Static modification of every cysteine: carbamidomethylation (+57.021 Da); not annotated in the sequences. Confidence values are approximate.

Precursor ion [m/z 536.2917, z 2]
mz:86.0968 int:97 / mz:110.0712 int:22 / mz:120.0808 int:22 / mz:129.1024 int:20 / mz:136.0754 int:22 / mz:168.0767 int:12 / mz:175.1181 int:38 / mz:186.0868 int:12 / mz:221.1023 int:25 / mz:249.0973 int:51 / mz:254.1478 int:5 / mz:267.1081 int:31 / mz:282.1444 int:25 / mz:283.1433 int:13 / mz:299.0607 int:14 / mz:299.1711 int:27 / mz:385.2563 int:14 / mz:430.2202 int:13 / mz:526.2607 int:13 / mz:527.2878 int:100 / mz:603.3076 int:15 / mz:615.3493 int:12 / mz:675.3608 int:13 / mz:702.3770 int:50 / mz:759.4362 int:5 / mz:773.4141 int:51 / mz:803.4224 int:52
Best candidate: QGIASTEPLR [99%]
PTMs: none
Molecular formula: C45H78N14O16
Error: -3.0 ppm
Share of listed intensity explained: 56%
Backbone bonds with an ion: 6 of 9
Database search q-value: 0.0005
Species: Pseudomonas putida
What each peak is: 86.0968 [imm(L/I)]; 168.0767 [b2-H2O]; 175.1181 [y1]; 186.0868 [b2]; 282.1444 [b3-NH3]; 299.1711 [b3]; 385.2563 [y3]; 527.2878 [precursor-H2O++]; 615.3493 [y5]; 702.3770 [y6]; 773.4141 [y7]

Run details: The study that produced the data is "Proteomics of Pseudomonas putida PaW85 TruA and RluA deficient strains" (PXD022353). Species of origin: Pseudomonas putida KT2440. Sample conditions: strain: PaW85 (KT2440 isogenic); material: whole cells; genotype: wild type; medium: M9 glucose + casamino acids; time: mid-log phase. Digested with trypsin. Spectrometer: LTQ Orbitrap XL.